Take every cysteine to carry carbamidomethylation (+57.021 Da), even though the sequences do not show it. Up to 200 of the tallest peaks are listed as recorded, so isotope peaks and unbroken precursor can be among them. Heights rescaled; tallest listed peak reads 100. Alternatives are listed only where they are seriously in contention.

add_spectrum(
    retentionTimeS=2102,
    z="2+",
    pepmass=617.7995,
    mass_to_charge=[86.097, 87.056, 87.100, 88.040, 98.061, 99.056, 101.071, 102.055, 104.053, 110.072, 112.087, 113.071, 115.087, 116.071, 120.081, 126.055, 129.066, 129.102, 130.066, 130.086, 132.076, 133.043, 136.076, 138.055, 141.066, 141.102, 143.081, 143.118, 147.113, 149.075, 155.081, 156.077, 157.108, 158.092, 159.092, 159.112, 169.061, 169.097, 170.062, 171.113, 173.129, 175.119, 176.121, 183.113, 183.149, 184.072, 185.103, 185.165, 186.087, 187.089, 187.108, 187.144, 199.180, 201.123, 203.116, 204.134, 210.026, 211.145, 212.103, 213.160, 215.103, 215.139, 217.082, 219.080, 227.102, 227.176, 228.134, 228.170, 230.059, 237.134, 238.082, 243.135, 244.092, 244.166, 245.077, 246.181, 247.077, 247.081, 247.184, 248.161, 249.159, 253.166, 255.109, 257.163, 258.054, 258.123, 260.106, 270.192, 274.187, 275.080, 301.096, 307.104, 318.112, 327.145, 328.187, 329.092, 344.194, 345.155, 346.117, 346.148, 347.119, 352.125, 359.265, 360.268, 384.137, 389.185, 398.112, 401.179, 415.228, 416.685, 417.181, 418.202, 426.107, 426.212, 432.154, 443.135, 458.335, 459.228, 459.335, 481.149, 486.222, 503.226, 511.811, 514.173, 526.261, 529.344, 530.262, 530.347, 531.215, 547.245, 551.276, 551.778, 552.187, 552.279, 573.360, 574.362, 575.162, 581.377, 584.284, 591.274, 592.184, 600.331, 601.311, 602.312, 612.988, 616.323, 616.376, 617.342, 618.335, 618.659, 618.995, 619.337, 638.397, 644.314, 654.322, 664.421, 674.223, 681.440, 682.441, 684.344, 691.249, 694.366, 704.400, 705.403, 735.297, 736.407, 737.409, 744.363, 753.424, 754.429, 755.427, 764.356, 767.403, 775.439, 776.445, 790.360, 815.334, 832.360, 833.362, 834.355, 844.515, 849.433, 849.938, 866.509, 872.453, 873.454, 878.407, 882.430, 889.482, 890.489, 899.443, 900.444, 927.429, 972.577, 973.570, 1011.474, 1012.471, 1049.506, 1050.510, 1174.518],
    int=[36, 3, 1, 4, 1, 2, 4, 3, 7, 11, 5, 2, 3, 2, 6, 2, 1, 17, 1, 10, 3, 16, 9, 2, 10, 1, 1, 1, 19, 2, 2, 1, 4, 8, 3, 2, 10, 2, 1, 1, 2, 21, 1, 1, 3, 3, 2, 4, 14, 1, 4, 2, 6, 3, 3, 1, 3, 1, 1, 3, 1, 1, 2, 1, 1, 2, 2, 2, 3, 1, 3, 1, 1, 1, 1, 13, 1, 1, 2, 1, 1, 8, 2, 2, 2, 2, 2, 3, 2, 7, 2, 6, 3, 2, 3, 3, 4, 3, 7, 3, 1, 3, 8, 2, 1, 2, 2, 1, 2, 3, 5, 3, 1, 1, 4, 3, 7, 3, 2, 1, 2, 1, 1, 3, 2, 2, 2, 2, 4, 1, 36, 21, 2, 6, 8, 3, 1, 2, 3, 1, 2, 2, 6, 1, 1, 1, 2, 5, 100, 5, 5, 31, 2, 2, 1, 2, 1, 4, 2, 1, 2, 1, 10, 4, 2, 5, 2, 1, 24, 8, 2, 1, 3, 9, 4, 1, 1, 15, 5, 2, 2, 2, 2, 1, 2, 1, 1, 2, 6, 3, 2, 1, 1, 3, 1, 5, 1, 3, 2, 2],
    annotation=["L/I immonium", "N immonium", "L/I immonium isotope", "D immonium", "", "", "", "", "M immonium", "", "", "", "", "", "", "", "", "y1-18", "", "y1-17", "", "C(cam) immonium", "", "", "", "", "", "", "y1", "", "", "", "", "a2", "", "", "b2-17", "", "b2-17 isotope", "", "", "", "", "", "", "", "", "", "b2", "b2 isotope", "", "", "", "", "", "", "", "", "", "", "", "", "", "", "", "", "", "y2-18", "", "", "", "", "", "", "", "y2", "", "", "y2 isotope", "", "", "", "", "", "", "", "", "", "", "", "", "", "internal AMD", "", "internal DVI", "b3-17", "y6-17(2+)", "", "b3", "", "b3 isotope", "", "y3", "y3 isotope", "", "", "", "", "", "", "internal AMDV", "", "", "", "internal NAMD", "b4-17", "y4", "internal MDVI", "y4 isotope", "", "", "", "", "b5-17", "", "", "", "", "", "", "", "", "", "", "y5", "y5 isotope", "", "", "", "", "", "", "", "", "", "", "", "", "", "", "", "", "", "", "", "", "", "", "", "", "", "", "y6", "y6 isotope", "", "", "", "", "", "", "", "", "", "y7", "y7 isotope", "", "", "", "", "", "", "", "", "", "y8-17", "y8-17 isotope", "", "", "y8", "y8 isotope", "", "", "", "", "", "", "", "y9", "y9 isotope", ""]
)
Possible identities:
* ANCNAMDVIVK	99%
Chemical formula: C50H87N15O17S2
Backbone bonds with an ion: 9 of 10
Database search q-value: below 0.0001

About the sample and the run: Sample source (organism): Ovis aries. Cleavage enzyme: trypsin. The mass spectrometer was Q Exactive Plus.